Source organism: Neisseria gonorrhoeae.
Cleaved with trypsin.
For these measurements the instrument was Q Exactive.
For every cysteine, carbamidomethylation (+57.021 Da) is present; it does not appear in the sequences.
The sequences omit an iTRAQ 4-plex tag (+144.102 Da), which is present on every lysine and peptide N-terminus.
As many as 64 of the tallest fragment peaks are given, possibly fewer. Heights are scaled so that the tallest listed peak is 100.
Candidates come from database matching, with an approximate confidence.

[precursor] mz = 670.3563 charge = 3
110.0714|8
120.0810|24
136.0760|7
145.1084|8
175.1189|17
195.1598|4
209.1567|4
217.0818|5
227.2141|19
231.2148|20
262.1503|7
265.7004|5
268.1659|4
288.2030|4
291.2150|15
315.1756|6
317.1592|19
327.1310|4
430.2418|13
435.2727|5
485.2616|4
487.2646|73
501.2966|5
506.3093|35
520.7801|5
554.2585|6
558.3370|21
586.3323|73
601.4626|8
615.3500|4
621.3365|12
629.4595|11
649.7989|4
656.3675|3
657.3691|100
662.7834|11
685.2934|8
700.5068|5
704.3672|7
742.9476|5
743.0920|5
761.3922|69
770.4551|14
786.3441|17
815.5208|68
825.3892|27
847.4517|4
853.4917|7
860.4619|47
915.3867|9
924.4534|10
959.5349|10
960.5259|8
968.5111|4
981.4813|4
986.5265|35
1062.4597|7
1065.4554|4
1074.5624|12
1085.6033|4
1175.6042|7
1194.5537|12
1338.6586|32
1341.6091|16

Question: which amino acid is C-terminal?
Arginine (R)

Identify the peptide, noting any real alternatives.
#1 GDLGVALTDVVGM[Oxidation]DAFLR | near certain, 99%

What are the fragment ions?
175.1189 is y1, 288.2030 is y2, 435.2727 is y3, 506.3093 is y4, 621.3365 is y5, 825.3892 is y7, 924.4534 is y8, 317.1592 is b2, 430.2418 is b3, 487.2646 is b4, 586.3323 is b5, 657.3691 is b6, 770.4551 is b7, 986.5265 is b9, 1085.6033 is b10, 761.3922 is y7-CH4SO, 860.4619 is y8-CH4SO, 959.5349 is y9-CH4SO, 1074.5624 is y10-CH4SO, 1175.6042 is y11-CH4SO, 853.4917 is b8-H2O, 968.5111 is b9-H2O, 558.3370 is a5, 217.0818 is int(TD), 120.0810 is imm F, 145.1084 is cleaved tag
Likely also present: KLVADMFETMYESR/3 at m/z 670.01, with 262.1503 is y2, 554.2585 is y4, 629.4595 is b3, 685.2934 is y5, 786.3441 is y6, 815.5208 is b5, 915.3867 is y7, 1062.4597 is y8